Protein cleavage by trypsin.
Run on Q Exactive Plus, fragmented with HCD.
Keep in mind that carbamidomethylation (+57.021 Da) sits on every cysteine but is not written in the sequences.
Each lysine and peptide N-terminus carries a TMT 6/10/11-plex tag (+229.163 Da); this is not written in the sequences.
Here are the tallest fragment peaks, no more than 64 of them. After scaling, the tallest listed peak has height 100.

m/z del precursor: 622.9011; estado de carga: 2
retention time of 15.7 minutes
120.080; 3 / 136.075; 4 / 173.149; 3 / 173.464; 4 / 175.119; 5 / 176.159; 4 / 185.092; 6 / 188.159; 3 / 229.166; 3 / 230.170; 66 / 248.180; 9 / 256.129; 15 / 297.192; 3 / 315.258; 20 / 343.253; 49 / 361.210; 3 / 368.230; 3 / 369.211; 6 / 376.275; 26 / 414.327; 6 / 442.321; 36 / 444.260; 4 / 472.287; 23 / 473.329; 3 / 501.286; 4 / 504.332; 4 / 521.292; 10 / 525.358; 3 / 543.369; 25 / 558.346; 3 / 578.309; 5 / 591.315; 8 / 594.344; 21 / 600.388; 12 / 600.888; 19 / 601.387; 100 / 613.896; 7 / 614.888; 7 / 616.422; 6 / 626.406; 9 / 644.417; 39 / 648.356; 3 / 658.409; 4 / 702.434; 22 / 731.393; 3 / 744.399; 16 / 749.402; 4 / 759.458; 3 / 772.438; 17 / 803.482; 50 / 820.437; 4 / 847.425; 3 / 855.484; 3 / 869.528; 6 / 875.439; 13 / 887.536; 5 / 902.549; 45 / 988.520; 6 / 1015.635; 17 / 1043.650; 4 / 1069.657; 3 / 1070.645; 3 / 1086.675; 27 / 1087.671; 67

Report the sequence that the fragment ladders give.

Since the precursor at m/z 622.9011 has charge 2+, its neutral mass is 1243.788 Da.

y series, C-terminal end first, starting from the mass of water plus a proton (19.018):
y1 376.275: +357.257 = K(+229.16)
y2 504.332: +128.057 = Q
y3 601.387: +97.055 = P
y4 702.434: +101.047 = T
y5 803.482: +101.048 = T
y6 902.549: +99.067 = V
Gap between the last y ion and the whole peptide (MH+): 342.25 = L/I with the terminal +229.16

b series read N-terminus first; origin at a proton (1.007):
b1 343.253: +342.246 = L/I with the terminal +229.16
b2 442.321: +99.068 = V
b3 543.369: +101.048 = T
b4 644.417: +101.048 = T
b6 869.528: +225.111 = a gap that may be P + Q (this step gives no order)
Gap from the last b ion to MH+ - H2O: 357.26 = K(+229.16)

The match is LVTTPQK (calculated mass 1243.791 Da). The masses do not tell L from I, so that choice is not read from the ladders.

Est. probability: 0.99
Peaks accounted for: 376.275 y1, 504.332 y2, 601.387 y3, 702.434 y4, 803.482 y5, 902.549 y6, 343.253 b1, 442.321 b2, 543.369 b3, 644.417 b4, 869.528 b6, 525.358 b3-H2O, 626.406 b4-H2O, 315.258 a1, 414.327 a2, 616.422 a4, 613.896 prec-H2O(2+), 230.170 cleaved tag